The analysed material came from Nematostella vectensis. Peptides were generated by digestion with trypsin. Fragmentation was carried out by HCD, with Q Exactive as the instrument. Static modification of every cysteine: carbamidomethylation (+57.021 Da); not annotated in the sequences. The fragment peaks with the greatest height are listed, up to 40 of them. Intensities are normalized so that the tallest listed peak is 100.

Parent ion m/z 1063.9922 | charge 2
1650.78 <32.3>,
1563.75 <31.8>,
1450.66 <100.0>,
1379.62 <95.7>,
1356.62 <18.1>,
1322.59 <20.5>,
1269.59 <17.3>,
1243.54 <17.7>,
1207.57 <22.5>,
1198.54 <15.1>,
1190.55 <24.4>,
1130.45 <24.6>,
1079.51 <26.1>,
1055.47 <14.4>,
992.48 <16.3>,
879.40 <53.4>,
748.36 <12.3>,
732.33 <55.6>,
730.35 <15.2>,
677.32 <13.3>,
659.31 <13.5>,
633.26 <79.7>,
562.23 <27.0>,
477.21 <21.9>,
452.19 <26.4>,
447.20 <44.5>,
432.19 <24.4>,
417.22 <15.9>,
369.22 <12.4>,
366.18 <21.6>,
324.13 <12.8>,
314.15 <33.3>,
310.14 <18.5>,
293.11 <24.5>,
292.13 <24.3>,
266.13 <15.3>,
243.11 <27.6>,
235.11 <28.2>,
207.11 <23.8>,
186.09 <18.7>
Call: YAGGQSLAGDQSLFVAN(deam)HQY, 0.99
Chemical formula: C94H135N25O32; Error: -0.3 ppm; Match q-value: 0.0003
Peaks accounted for:
1450.66	y13
1379.62	y12
633.26	y5
732.33	y6
879.40	y7
447.20	y3
314.15	internal AGGQ
1650.78	y15
1563.75	y14
235.11	b2
243.11	internal GGQ
562.23	y4
452.19	internal AN(deam)HQ
1079.51	y9
293.11	y2-NH3
1190.55	y10-NH3
292.13	b3
207.11	a2
1207.57	y10
477.21	b5
1322.59	y11
186.09	internal GQ
310.14	y2
992.48	y8
266.13	internal HQ
730.35	b8-H2O
659.31	b7-H2O
677.32	b7
324.13	internal AN(deam)H
748.36	b8